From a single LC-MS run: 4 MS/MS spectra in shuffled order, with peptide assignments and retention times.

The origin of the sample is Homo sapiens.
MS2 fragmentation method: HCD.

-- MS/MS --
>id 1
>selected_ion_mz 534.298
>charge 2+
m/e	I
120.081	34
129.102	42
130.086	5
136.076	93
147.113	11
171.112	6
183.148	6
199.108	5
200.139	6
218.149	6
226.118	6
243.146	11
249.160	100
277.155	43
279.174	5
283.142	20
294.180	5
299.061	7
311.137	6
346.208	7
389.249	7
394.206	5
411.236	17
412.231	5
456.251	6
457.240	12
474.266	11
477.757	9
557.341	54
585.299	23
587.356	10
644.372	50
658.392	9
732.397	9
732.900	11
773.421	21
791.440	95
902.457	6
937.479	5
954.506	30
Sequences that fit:
  IYFSPANKK, probability 0.99
Assigned peaks:
  120.081 immonium F
  129.102 y1-H2O
  130.086 y1-NH3
  136.076 immonium Y
  147.113 y1
  243.146 internal NK
  249.160 a2
  277.155 b2
  279.174 y5++
  283.142 internal PAN
  311.137 internal YF
  389.249 y3
  411.236 internal PANK
  477.757 y8++
  557.341 y5
  644.372 y6
  791.440 y7
  937.479 y8-NH3
  954.506 y8
Eluted at 42.0 min

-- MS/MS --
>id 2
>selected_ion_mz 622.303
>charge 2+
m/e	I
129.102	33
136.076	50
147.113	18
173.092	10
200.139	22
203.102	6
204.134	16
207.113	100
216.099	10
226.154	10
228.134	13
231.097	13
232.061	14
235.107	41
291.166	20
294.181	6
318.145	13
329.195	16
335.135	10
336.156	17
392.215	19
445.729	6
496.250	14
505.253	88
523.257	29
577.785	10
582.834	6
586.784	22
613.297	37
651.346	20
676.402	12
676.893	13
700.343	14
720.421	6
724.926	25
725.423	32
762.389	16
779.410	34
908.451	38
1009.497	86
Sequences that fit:
  AYTEQKMTSGK, probability 0.99
Assigned peaks:
  129.102 y1-H2O
  136.076 immonium Y
  147.113 y1
  203.102 internal TE-CO
  204.134 y2
  207.113 a2
  231.097 internal TE
  235.107 b2
  291.166 y3
  318.145 b3-H2O
  336.156 b3
  392.215 y4
  496.250 y9-H2O++
  505.253 y9++
  523.257 y5
  577.785 y10-H2O++
  586.784 y10++
  613.297 parent-H2O++
  651.346 y6
  779.410 y7
  908.451 y8
  1009.497 y9
Eluted at 27.1 min

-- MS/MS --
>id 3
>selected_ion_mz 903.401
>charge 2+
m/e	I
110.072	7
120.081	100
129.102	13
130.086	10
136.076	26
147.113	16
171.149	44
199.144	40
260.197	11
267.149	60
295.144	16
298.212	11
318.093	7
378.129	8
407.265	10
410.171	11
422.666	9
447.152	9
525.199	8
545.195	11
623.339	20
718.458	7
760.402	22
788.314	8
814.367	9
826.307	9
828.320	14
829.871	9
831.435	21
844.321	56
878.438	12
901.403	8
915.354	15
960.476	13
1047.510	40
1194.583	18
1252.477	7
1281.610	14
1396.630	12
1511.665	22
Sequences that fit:
  FFDDSFSEAHSEFLK, probability 0.99
Assigned peaks:
  110.072 immonium H
  120.081 immonium F
  129.102 y1-H2O
  130.086 y1-NH3
  147.113 y1
  260.197 y2
  267.149 a2
  295.144 b2
  318.093 internal DDS
  378.129 internal FDD
  407.265 y3
  410.171 b3
  525.199 b4
  623.339 y5
  760.402 y6
  828.320 b7-H2O
  829.871 y14++
  831.435 y7
  960.476 y8
  1047.510 y9
  1194.583 y10
  1281.610 y11
  1396.630 y12
  1511.665 y13
Eluted at 56.7 min

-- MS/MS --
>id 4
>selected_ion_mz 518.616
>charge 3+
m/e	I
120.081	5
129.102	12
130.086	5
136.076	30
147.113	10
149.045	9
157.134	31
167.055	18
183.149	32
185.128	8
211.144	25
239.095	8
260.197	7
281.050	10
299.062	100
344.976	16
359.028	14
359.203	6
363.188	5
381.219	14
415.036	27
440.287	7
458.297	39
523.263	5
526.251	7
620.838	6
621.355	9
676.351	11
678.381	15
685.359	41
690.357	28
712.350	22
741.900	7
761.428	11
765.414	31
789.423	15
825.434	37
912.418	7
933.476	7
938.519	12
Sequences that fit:
  LASRFDVSGYPTIK, probability 0.99
Assigned peaks:
  120.081 immonium F
  129.102 y1-H2O
  130.086 y1-NH3
  136.076 immonium Y
  147.113 y1
  157.134 a2
  185.128 b2
  260.197 y2
  440.287 y4-H2O
  458.297 y4
  621.355 y5
  676.351 y12-H2O++
  678.381 y6
  685.359 y12++
  690.357 b6
  761.428 a7
  765.414 y7
  789.423 b7
  933.476 b9
Eluted at 36.7 min